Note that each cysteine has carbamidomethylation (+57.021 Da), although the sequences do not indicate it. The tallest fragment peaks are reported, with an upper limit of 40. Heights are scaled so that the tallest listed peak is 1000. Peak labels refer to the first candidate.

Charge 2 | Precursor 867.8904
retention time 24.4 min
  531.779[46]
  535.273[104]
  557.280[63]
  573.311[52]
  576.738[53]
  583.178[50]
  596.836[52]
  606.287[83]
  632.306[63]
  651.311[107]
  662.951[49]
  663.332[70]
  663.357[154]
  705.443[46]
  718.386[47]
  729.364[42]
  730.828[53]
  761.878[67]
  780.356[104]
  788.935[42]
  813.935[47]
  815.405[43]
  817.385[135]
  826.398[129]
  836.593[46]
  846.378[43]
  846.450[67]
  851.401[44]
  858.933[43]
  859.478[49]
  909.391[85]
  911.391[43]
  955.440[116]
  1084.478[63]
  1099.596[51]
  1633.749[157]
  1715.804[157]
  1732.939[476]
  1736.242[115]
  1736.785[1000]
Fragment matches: 535.273 is y4, 651.311 is b5, 663.332 is y6, 780.356 is b6, 817.385 is y13++, 826.398 is y7, 909.391 is b7, 955.440 is y8, 1084.478 is y9, 1633.749 is y13
Best candidate: TKEEYEEYGASICR
Assignment confidence: 0.90
Could also be: none
Elemental formula: C73H111N19O28S | Calculated mass: 1733.7567 Da | Error: +5.5 ppm | Explained intensity: 25% | Cleavages seen: 6 of 13

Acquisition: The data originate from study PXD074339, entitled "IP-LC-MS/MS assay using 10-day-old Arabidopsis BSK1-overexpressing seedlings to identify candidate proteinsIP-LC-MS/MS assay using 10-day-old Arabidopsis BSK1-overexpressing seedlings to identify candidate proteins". This sample is of Arabidopsis thaliana origin. Seedling proteins extracted in sucrose/Tris buffer, anti-GFP magnetic bead immunoprecipitation, DTT reduction, iodoacetamide alkylation, trypsin digestion; Easy-nLC 1200 coupled to timsTOF Pro LC-MS/MS. Sample conditions: material: seedlings; time: 10 days; extract: anti-GFP immunoprecipitation. The sample was digested using trypsin. For these measurements the instrument was timsTOF Pro and fragmentation was done by CID.